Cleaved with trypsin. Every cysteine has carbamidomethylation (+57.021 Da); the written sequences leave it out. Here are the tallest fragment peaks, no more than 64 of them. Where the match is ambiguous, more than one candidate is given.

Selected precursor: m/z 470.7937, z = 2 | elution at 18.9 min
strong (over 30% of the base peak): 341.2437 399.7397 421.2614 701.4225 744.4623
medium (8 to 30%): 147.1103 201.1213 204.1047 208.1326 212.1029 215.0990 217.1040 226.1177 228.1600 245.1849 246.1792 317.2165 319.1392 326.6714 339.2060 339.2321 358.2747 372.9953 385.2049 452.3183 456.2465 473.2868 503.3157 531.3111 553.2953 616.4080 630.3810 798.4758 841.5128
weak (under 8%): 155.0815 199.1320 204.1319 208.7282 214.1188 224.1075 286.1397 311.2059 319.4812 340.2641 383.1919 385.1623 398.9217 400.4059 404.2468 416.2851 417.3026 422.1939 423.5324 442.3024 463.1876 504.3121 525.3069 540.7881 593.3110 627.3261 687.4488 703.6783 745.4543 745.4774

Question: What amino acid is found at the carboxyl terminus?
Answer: The residue is lysine (K).

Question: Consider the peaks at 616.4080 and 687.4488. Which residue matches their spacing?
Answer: Taking the difference yields 71.0408, in agreement with alanine (A), residue mass 71.0371.

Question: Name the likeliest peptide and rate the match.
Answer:
* VPGALVGTVK | high

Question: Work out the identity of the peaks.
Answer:
| m/z | ion |
|---|---|
| 147.1103 | y1 |
| 246.1792 | y2 |
| 404.2468 | y4 |
| 503.3157 | y5 |
| 616.4080 | y6 |
| 687.4488 | y7 |
| 744.4623 | y8 |
| 841.5128 | y9 |
| 421.2614 | y9++ |
| 226.1177 | int PGA |
| 339.2060 | int PGAL |
| 504.3121 | y5 13C |
| 745.4543 | y8 13C |
| 745.4774 | y8 13C |